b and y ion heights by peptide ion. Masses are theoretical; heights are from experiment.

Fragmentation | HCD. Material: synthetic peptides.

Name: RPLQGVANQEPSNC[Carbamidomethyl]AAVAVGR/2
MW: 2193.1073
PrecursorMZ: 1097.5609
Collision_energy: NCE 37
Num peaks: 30
175.119 50 y1
232.140 12 y2
331.209 10 y3
367.245 7 b3
402.246 17 y4
495.304 7 b4
547.291 7 b10(2+)
552.325 7 b5
572.352 7 y6
643.389 10 y7
651.394 7 b6
722.431 10 b7
776.370 17 b14(2+)
803.419 12 y8
836.474 17 b8
847.407 17 b16(2+)
917.462 7 y9
932.460 10 b18(2+)
964.532 14 b9
1019.510 7 y20(2+)
1093.575 93 b10
1101.547 100 y11
1230.590 17 y12
1358.648 12 y13
1391.703 7 b13
1472.691 7 y14
1543.728 17 y15
1693.807 7 b16
1699.818 10 y17
1827.877 10 y18

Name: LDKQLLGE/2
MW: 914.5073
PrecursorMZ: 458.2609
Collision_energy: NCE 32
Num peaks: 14
148.060 57 y1
205.082 100 y2
229.118 15 b2
299.682 2 b5(2+)
318.166 8 y3
357.213 10 b3
431.250 3 y4
485.272 47 b4
559.309 4 y5
598.356 70 b5
687.404 28 y6
711.440 11 b6
768.461 2 b7
802.430 27 y7

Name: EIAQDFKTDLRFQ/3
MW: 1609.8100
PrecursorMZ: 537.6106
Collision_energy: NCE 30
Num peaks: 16
147.076 87 y1
243.134 4 b2
294.145 5 y2
450.246 7 y3
454.253 20 y7(2+)
527.788 25 y8(2+)
563.330 30 y4
585.301 48 y9(2+)
649.330 20 y10(2+)
678.357 14 y5
684.849 100 y11(2+)
741.391 12 y12(2+)
779.405 37 y6
907.500 13 y7
1054.568 7 y8
1169.595 5 y9

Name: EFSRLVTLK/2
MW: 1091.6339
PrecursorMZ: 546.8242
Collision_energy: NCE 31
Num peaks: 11
147.113 100 y1
260.197 33 y2
361.245 31 y3
366.706 4 b6(2+)
417.229 8 b7(2+)
482.303 28 y8(2+)
520.251 6 b4
633.336 11 b5
732.404 32 b6
833.452 81 b7
946.536 67 b8

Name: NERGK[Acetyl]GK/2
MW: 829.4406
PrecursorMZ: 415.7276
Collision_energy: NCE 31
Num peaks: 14
147.113 53 y1
204.134 66 y2
244.093 12 b2
294.185 32 y5(2+)
342.675 2 b6(2+)
358.706 28 y6(2+)
374.240 9 y3
400.194 15 b3
431.261 34 y4
457.215 21 b4
587.362 27 y5
627.321 83 b5
684.342 100 b6
716.405 20 y6

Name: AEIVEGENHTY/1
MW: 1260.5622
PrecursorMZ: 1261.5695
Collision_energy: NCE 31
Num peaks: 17
201.087 47 b2
283.129 15 y2
314.171 97 b3
413.239 37 b4
420.188 98 y3
534.231 62 y4
542.282 22 b5
599.304 13 b6
663.273 13 y5
720.295 100 y6
728.346 28 b7
842.389 17 b8
849.337 48 y7
948.406 34 y8
979.448 99 b9
1061.490 17 y9
1080.496 62 b10